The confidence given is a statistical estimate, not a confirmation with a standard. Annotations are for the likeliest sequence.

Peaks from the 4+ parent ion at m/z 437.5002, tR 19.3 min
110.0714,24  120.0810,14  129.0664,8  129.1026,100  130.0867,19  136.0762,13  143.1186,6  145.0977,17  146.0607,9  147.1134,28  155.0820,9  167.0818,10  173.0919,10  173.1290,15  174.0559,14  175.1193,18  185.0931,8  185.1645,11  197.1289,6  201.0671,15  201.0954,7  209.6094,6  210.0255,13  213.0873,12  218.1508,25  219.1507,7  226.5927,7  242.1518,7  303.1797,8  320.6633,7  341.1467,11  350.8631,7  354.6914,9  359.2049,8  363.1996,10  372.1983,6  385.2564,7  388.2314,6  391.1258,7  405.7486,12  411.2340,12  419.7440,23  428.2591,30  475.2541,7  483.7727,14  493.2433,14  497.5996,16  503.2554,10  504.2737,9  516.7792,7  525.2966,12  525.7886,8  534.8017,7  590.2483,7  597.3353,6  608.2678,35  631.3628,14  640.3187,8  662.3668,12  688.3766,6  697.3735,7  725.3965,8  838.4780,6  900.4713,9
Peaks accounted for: 175.1193 is y1 +R, 388.2314 is y3 +VN, 503.2554 is y4 +D, 640.3187 is y5 +H, 320.6633 is y5++, 900.4713 is y7 +FL, 697.3735 is y12++, 497.5996 is y13+++ +P, 129.1026 is b2++ +KK, 110.0714 is imm. H, 120.0810 is imm. F
Interpretation: KKPGVTHVFLHDVNR
Est. probability: 99%
Next best: none
Modified residues: none; Theoretical neutral mass: 1745.9689 Da; Precursor error: +1.6 ppm; Share of listed intensity explained: 27%; Bonds covered: 7 of 14; Neutral mass: 1745.972 Da

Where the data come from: Source species: Arabidopsis thaliana. The sample: strain: Col-0; genotype: wild type; treatment: 15N metabolic labelling. Proteins were proteolysed with trypsin. The measurements used Orbitrap Exploris 240 as the mass spectrometer and HCD for fragmentation.